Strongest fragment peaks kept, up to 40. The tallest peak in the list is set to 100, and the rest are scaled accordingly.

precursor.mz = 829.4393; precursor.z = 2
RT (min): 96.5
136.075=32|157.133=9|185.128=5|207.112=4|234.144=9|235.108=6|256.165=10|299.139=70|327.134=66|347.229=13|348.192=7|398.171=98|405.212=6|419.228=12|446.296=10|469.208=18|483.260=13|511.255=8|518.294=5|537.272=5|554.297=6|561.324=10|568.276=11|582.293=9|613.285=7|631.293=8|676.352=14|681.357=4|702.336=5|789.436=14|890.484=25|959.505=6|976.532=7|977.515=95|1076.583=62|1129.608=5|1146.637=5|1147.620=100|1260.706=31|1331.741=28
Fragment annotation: 136.075: imm. Y, 157.133: internal-AI-CO, 185.128: internal-AI, 207.112: internal-YA-CO, 234.144: y2, 235.108: internal-YA, 256.165: internal-AIA, 299.139: a2, 327.134: b2, 347.229: y3, 348.192: internal-YAI, 398.171: b3, 419.228: internal-YAIA, 446.296: y4, 483.260: a4, 511.255: b4, 554.297: a5, 561.324: y5, 582.293: b5, 676.352: y6, 681.357: b6, 789.436: y7, 890.484: y8, 959.505: y9-H2O, 977.515: y9, 1076.583: y10, 1129.608: y11-H2O, 1147.620: y11, 1260.706: y12, 1331.741: y13
Potential peptides: {"YYAIAVSTLN[Deamidated]DVLSK": "99%"}
Calculated mass: 1656.8611 Da
Precursor mass error: +1.8 ppm
Intensity explained: 91%
Bond coverage: 12 of 14
Source protein: 16 kDa subunit of oxygen evolving system of photosystem II (psbQ, Q7Y1T5)
Residues: 218-232
Organism: Pisum sativum
Neutral mass: 1656.864 Da

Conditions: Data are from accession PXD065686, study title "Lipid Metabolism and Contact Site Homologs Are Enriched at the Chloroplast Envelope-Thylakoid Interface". Material from Lathyrus oleraceus was analysed. Proteins were subjected to digestion with trypsin. Recorded on Orbitrap Eclipse.